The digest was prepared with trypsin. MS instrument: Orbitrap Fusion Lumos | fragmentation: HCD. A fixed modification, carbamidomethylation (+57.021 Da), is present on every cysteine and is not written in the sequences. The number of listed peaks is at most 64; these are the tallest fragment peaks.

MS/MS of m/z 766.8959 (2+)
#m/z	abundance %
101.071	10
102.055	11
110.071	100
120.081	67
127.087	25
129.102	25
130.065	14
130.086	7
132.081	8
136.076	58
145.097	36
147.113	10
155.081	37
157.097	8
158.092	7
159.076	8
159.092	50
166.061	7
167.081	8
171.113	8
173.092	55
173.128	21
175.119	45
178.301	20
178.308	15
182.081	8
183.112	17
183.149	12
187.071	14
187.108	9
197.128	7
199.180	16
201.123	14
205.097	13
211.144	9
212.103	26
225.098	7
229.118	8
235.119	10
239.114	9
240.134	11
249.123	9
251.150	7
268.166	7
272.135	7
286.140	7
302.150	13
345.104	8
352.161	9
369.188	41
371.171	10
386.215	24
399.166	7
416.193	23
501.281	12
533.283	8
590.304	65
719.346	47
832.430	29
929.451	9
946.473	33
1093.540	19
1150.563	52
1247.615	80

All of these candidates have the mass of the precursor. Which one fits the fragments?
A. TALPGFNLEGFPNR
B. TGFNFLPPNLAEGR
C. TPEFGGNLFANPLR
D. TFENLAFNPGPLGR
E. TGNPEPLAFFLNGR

Final answer: A, TALPGFNLEGFPNR. Ion matches (b and y): 11 for A, 2 for B, 2 for C, 2 for D and 2 for E.

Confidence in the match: near certain, 99%
Fragment annotation: 175.119: y1; 386.215: y3; 533.283: y4; 590.304: y5; 719.346: y6; 832.430: y7; 946.473: y8; 1093.540: y9; 1150.563: y10; 1247.615: y11; 173.092: b2; 158.092: y1-NH3; 272.135: y2-NH3; 369.188: y3-NH3; 929.451: y8-NH3; 155.081: b2-H2O; 268.166: b3-H2O; 145.097: a2; 159.076: internal-EG-CO; 183.149: internal-LP-CO; 187.071: internal-EG; 205.097: internal-GF; 211.144: internal-LP; 212.103: internal-PN; 302.150: internal-PGF; 416.193: internal-PGFN; 102.055: Imm-E; 120.081: Imm-F